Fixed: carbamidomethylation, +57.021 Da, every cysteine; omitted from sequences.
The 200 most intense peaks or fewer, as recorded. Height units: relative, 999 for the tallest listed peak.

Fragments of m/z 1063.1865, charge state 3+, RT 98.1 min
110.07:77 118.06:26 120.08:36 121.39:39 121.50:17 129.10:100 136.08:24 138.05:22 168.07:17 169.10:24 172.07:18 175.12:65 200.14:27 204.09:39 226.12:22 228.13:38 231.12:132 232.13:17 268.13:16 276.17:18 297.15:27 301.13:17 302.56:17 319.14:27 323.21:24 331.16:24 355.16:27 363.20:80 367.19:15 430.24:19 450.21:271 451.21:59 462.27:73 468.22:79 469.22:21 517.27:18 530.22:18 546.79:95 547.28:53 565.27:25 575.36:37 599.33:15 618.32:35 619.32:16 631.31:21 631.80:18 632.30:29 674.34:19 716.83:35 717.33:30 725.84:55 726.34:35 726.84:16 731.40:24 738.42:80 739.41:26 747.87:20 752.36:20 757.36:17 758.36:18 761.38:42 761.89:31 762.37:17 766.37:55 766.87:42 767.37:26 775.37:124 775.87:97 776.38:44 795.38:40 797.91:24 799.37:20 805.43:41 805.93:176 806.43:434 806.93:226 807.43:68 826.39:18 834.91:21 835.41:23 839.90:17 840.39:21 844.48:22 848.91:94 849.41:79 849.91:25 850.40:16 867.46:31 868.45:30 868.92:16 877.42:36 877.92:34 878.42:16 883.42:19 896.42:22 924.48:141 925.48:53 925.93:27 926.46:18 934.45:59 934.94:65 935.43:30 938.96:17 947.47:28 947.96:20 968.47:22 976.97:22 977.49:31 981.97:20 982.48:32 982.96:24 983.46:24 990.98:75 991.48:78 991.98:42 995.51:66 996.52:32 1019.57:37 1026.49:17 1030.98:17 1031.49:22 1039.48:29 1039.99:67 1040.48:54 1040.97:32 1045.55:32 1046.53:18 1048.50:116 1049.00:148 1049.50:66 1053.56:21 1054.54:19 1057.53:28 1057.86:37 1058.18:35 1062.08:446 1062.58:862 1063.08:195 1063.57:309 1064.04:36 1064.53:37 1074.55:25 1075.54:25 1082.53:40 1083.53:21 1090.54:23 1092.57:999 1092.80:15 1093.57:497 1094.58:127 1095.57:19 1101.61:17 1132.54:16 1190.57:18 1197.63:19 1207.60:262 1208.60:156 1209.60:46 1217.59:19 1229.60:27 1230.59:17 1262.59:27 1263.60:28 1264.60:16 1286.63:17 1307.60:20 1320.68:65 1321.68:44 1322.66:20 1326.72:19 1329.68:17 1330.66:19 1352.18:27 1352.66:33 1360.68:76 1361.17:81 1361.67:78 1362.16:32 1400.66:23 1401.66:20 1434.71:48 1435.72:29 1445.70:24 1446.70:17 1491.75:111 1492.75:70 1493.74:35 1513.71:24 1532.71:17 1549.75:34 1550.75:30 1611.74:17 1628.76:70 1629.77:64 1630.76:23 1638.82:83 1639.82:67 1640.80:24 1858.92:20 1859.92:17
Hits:
1. SDKHPPKNWGDTSVFGNLDPAGEYIVSTR (confidence 0.99)
Mods: none
Monoisotopic mass: 3186.5370 Da
Precursor error: +0.2 ppm
Measured neutral mass: 3186.538 Da
What each peak is:
110.07  imm H
120.08  imm F
136.08  imm Y
169.10  int. PA
172.07  int. GN
175.12  y1
200.14  int. NL-CO
226.12  int. PAG
228.13  int. NL
276.17  y2
301.13  int. NW
319.14  int. FGN
323.21  int. PPK
331.16  b3
355.16  int. PAGE
363.20  y3
450.21  b4-H2O
451.21  b4-H2O M+1
462.27  y4
468.22  b4
469.22  b4 M+1
546.79  y10++
565.27  b5
575.36  y5
631.31  int. PAGEYI
631.80  b11++
632.30  b11++ M+1
716.83  b13-H2O++
725.84  b13++
726.34  b13++ M+1
726.84  b13++ M+2
738.42  y6
766.37  b14-H2O++
766.87  b14-H2O++ M+1
767.37  b14-H2O++ M+2
775.37  b14++
775.87  b14++ M+1
776.38  b14++ M+2
839.90  b15-H2O++
840.39  b15-NH3++
848.91  b15++
849.41  b15++ M+1
867.46  y7
877.42  b16++
877.92  b16++ M+1
878.42  b16++ M+2
924.48  y8
925.48  y8 M+1
925.93  b17-NH3++
934.45  b17++
981.97  b18-H2O++
982.48  b18-NH3++
990.98  b18++
991.48  b18++ M+1
991.98  b18++ M+2
995.51  y9
996.52  y9 M+1
1039.48  b19-H2O++
1039.99  b19-NH3++
1040.48  b19-NH3++ M+1
1048.50  b19++
1049.00  b19++ M+1
1049.50  b19++ M+2
1074.55  y10-H2O
1075.54  y10-NH3
1090.54  b9
1092.57  y10
1093.57  y10 M+1
1094.58  y10 M+2
1132.54  b21++
1190.57  y11-NH3
1207.60  y11
1208.60  y11 M+1
1209.60  y11 M+2
1262.59  b11
1263.60  b11 M+1
1264.60  b11 M+2
1320.68  y12
1321.68  y12 M+1
1352.18  y25-NH3++
1360.68  y25++
1434.71  y13
1435.72  y13 M+1
1491.75  y14
1492.75  y14 M+1
1493.74  y14 M+2
1532.71  b14-NH3
1549.75  b14
1550.75  b14 M+1
1638.82  y15
1639.82  y15 M+1

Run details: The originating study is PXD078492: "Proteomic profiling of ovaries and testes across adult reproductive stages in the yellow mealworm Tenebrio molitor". The sample analysed here came from Tenebrio molitor. Conditions of this sample: material: ovary; time: 1 days post-eclosion. The sample was digested using trypsin. Spectra from Q Exactive HF, fragmentation method HCD.